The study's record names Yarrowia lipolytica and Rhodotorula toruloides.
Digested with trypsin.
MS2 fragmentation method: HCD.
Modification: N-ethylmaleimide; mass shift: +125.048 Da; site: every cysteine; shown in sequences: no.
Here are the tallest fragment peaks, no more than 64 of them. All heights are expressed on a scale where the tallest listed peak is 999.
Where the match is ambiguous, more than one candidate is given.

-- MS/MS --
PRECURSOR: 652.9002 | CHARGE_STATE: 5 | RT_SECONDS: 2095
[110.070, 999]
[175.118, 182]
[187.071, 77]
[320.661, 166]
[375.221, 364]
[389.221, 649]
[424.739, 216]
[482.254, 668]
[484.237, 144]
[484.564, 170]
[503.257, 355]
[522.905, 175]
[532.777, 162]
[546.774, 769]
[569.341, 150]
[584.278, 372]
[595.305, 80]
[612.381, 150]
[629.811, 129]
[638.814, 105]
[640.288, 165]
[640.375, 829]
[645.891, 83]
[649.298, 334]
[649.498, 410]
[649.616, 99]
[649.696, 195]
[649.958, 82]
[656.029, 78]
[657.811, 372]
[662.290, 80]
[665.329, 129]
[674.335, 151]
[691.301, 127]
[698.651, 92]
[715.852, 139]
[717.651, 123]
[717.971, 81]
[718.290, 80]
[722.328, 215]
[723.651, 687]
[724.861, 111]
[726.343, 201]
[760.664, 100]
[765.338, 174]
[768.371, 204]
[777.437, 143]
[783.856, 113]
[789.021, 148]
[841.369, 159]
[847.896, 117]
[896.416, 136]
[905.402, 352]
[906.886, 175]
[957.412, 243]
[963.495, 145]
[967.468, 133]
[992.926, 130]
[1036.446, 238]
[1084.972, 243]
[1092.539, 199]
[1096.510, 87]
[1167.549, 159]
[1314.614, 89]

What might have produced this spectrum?
LREAVAHADEPSATMDDHFAEAQQHQAER (high, 99%)

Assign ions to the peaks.
110.070 (imm H) | 175.118 (y_1) | 187.071 (internal-AD) | 320.661 (y_5++) | 389.221 (b_7++) | 424.739 (b_8++) | 482.254 (b_9++) | 484.237 (y_8++) | 484.564 (y_12+++) | 503.257 (y_4) | 522.905 (y_13+++) | 546.774 (b_10++) | 569.341 (b_5) | 584.278 (y_10++) | 595.305 (b_11++) | 612.381 (a_6) | 629.811 (b_12-H2O++) | 638.814 (b_12++) | 640.375 (b_6) | 649.298 (precursor-H2O^5) | 649.498 (precursor-NH3^5) | 649.696 (precursor-NH3^5 isotope) | 657.811 (y_11++) | 662.290 (y_17+++) | 665.329 (b_13-H2O++) | 674.335 (b_13++) | 691.301 (y_18+++) | 698.651 (b_19+++) | 715.852 (b_14-H2O++) | 722.328 (b_20+++) | 723.651 (y_19+++) | 724.861 (b_14++) | 726.343 (y_12++) | 765.338 (b_21+++) | 768.371 (y_6) | 777.437 (b_7) | 783.856 (y_13++) | 789.021 (b_22+++) | 841.369 (y_14++) | 847.896 (b_16++) | 905.402 (b_17++) | 906.886 (y_15++) | 957.412 (y_16++) | 963.495 (b_9) | 967.468 (y_8) | 992.926 (y_17++) | 1036.446 (y_18++) | 1084.972 (y_19++) | 1092.539 (b_10) | 1096.510 (y_9) | 1167.549 (y_10) | 1314.614 (y_11)